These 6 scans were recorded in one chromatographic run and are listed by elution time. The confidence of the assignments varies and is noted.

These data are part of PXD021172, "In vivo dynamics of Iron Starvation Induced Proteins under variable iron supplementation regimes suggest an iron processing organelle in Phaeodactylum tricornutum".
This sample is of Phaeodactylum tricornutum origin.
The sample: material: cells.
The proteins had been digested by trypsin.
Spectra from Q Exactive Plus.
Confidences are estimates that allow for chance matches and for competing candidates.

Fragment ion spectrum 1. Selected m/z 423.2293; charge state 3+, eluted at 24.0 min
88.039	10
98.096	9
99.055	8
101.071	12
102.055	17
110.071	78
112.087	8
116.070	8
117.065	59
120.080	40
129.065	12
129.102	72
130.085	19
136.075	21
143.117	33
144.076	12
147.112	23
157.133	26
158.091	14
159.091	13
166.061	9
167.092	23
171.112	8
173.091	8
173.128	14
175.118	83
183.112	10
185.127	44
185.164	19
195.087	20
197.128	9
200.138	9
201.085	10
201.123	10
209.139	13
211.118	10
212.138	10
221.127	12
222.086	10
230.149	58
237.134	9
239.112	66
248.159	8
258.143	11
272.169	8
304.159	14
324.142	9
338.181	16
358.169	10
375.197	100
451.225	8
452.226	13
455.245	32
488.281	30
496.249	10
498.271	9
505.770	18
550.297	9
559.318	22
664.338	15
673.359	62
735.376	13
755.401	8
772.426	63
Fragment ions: 102.055 = immonium E; 110.071 = immonium H; 112.087 = immonium R-NH3; 117.065 = a1; 157.133 = internal AL-CO; 158.091 = y1-NH3; 173.091 = internal AE-CO; 175.118 = y1; 185.127 = internal AL; 201.085 = internal AE; 209.139 = internal HV-CO; 211.118 = internal TH-CO; 230.149 = a2; 237.134 = internal HV; 239.112 = internal TH; 258.143 = b2; 304.159 = y2; 338.181 = internal THV; 358.169 = y3-NH3; 375.197 = y3; 452.226 = internal THVN; 455.245 = y8²⁺; 488.281 = y4; 496.249 = b4; 505.770 = y9²⁺; 559.318 = y5; 673.359 = y6; 755.401 = y7-NH3; 772.426 = y7
Ranking:
1) [Carbamidomethyl]-SLTHVNALAER (70%)
Observed mass: 1266.666 Da

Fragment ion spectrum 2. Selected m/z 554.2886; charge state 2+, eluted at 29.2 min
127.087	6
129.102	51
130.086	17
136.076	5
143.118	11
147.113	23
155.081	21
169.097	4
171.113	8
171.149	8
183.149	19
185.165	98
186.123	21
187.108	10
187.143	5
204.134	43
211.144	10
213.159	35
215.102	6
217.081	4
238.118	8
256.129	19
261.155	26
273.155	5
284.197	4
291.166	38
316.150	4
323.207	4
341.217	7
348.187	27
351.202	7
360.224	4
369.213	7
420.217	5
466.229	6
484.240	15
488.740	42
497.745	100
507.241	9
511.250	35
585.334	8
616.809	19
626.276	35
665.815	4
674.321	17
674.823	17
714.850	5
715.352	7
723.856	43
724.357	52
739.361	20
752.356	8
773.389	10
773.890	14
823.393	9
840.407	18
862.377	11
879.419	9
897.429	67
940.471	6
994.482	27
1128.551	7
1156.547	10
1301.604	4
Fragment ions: -
Ranking: no peptide assigned
Observed mass: 1106.563 Da

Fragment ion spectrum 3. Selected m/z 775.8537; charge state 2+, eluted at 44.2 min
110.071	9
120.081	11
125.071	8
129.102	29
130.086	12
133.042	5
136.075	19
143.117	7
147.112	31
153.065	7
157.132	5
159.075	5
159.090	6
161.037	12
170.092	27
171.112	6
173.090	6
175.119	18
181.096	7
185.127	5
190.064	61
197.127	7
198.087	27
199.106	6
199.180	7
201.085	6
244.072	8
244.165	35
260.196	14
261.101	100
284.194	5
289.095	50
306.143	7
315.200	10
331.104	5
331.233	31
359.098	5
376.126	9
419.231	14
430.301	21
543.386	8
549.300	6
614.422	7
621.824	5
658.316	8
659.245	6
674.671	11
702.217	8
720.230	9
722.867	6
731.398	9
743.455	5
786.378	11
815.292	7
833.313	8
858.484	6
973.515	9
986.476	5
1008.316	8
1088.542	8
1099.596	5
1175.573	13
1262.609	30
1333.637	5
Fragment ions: 129.102 = y1-H2O; 130.086 = y1-NH3; 133.042 = immonium C(cam); 143.117 = internal VA-CO; 147.112 = y1; 157.132 = internal AL-CO; 159.075 = internal AS; 171.112 = internal VA; 173.090 = internal EA-CO; 185.127 = internal AL; 190.064 = a1; 201.085 = internal EA; 260.196 = y2; 261.101 = a2; 284.194 = internal ALV; 289.095 = b2; 331.233 = y3; 376.126 = b3; 430.301 = y4; 543.386 = y5; 614.422 = y6; 658.316 = y13-H2O²⁺; 743.455 = y7; 858.484 = y8; 973.515 = y9; 1008.316 = b9; 1088.542 = y10; 1175.573 = y11; 1262.609 = y12; 1333.637 = y13
Ranking:
1) [Carbamidomethyl]-C[Carbamidomethyl]ASSDDDEALVALK (70%)
Observed mass: 1549.693 Da

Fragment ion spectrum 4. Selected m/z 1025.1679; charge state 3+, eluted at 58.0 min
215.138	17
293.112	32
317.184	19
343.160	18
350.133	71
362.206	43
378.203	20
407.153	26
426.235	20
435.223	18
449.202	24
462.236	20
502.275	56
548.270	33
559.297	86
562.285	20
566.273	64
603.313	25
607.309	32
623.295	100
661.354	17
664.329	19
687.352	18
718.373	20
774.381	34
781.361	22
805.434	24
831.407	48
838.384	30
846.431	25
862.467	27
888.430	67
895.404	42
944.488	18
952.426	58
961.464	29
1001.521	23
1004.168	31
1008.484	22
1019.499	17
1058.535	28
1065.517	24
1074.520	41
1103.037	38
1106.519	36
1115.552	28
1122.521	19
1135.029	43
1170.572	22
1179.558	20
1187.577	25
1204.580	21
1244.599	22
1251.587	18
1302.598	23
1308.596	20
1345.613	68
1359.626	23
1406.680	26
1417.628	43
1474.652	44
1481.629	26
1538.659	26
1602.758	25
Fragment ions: 343.160 = internal GGLD; 350.133 = internal YEG; 362.206 = b3; 449.202 = internal VYEG; 502.275 = y4-CH4SO; 548.270 = b5; 566.273 = y4; 781.361 = y6; 831.407 = y7-CH4SO; 895.404 = y7; 944.488 = y8-CH4SO; 1008.484 = y8; 1019.499 = precursor-NH3³⁺; 1058.535 = y9-CH4SO; 1074.520 = y19-CH4SO²⁺; 1106.519 = y19²⁺; 1122.521 = y9; 1170.572 = y20²⁺; 1187.577 = b11-NH3; 1204.580 = b11; 1251.587 = y10; 1302.598 = y11-CH4SO; 1417.628 = y12-CH4SO; 1481.629 = y12
Ranking:
1) VVYEGWKGGLDFLKDDENINSQPFM[Oxidation]R (35%)
Observed mass: 3072.482 Da

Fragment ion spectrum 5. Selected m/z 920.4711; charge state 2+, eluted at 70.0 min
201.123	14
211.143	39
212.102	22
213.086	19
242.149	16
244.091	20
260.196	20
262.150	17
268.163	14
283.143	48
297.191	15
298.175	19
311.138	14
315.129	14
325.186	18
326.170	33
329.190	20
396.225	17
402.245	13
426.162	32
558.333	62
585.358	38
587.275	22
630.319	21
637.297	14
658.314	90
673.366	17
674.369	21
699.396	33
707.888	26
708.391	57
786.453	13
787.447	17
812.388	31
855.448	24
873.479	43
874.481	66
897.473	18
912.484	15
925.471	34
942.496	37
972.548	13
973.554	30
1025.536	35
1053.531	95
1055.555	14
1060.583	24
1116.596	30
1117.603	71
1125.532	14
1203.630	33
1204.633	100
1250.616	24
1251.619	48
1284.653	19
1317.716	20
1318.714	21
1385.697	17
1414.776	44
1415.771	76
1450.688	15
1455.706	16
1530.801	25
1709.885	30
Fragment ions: 283.143 = a2; 311.138 = b2; 402.245 = y3; 426.162 = b3; 558.333 = y5; 673.366 = y6; 674.369 = y6 isotope; 786.453 = y7; 873.479 = y8; 874.481 = y8 isotope; 972.548 = y9; 973.554 = y9 isotope; 1116.596 = y11; 1117.603 = y11 isotope; 1203.630 = y12; 1204.633 = y12 isotope
Ranking:
1) FYDPLSGSVSLDGVNLR selected as M+1 (99%)
Cleavages seen: 10 of 16
Observed mass: 1838.928 Da (M+1 peak)

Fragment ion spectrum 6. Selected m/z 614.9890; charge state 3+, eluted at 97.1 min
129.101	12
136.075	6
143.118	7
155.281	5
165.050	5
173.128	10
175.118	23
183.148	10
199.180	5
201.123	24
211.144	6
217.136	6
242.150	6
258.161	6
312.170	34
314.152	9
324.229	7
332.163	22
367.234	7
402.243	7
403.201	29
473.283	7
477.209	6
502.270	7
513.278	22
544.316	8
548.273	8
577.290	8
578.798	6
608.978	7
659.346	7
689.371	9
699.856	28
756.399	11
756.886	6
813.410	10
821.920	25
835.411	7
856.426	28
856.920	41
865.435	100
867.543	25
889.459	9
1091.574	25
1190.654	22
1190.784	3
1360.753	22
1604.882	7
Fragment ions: -
Ranking: none found
Observed mass: 1841.945 Da